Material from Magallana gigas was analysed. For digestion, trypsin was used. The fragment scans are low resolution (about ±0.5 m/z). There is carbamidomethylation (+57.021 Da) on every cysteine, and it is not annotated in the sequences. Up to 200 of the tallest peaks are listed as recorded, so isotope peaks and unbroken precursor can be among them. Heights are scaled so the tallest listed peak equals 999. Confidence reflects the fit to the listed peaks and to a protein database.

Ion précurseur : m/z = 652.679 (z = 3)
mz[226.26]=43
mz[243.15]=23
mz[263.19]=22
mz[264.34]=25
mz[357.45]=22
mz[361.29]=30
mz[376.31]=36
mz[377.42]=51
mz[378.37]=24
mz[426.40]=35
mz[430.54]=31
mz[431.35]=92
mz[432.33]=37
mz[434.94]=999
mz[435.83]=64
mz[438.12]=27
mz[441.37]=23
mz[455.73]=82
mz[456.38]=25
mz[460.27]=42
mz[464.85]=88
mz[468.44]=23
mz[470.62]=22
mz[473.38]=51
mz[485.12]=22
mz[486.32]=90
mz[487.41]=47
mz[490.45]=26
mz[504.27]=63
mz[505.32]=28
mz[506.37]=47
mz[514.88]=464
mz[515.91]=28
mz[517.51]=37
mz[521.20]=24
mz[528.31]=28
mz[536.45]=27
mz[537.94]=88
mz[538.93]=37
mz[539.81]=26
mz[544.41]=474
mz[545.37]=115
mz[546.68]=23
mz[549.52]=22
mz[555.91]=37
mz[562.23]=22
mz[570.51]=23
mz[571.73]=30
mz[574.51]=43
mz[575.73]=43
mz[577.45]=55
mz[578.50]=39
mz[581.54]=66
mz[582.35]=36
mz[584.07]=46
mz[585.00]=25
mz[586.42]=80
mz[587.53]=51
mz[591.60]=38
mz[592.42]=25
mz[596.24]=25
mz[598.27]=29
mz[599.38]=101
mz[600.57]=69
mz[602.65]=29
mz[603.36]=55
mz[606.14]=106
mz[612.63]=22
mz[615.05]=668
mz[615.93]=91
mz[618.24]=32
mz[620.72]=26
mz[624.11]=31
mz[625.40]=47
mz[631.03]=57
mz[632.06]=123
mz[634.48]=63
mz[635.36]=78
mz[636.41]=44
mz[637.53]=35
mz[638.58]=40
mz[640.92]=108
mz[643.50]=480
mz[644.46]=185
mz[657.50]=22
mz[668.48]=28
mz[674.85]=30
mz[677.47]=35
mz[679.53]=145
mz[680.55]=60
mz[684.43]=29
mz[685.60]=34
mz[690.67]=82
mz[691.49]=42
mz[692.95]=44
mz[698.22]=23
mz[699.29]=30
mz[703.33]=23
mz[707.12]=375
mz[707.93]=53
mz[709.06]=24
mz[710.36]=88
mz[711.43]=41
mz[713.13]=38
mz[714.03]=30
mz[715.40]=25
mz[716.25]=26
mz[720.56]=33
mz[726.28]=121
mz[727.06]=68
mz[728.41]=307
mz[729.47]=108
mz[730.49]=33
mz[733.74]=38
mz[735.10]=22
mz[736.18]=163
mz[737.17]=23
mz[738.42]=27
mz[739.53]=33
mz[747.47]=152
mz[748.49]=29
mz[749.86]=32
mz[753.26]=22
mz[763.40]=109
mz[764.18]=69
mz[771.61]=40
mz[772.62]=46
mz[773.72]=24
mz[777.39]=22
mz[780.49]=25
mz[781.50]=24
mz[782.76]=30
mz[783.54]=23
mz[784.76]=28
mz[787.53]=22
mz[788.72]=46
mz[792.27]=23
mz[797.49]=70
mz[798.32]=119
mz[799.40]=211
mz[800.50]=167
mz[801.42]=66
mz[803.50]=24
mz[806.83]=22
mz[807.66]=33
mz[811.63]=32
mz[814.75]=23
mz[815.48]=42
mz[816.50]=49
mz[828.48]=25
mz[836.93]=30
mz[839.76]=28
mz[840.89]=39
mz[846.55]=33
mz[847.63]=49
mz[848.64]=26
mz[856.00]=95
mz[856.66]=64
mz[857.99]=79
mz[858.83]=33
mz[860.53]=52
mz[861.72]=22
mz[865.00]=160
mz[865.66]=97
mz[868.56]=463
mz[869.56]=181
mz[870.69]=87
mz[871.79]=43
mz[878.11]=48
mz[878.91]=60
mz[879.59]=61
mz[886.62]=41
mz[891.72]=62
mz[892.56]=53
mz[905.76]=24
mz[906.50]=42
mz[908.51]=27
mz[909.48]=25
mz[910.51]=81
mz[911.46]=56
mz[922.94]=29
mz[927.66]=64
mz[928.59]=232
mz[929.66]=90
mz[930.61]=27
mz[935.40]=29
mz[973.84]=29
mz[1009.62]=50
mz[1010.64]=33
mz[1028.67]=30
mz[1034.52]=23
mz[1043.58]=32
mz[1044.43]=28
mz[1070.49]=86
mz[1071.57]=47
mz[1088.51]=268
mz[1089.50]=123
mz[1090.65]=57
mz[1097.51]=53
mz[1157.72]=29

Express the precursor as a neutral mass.
Result 1955.015 Da; calc: (m/z − 1.00728) × 3.

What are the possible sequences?
LTAAELESLCPQVINAAR
Estimated confidence: 0.99

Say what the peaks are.
434.94 → y8^2
615.05 → y11^2
643.50 → y6
544.41 → y5
514.88 → y9^2
868.56 → y8
707.12 → b13^2
728.41 → b7
1088.51 → b10
928.59 → b9
644.46 → y6 iso1
869.56 → y8 iso1
736.18 → y13^2
679.53 → y12^2
1089.50 → b10 iso1
545.37 → y5 iso1
763.40 → b14^2
729.47 → b7 iso1
599.38 → b6
856.00 → b16^2
431.35 → y4
486.32 → b5
929.66 → b9 iso1
710.36 → b7-18
464.85 → b9^2
910.51 → b9-18
911.46 → b9-18 iso1
815.48 → b8
711.43 → b7-18 iso1
432.33 → y4 iso1

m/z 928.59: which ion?
You are looking at b9 at m/z 928.59, which corresponds to the first 9 residues (LTAAELESL), charge 1+.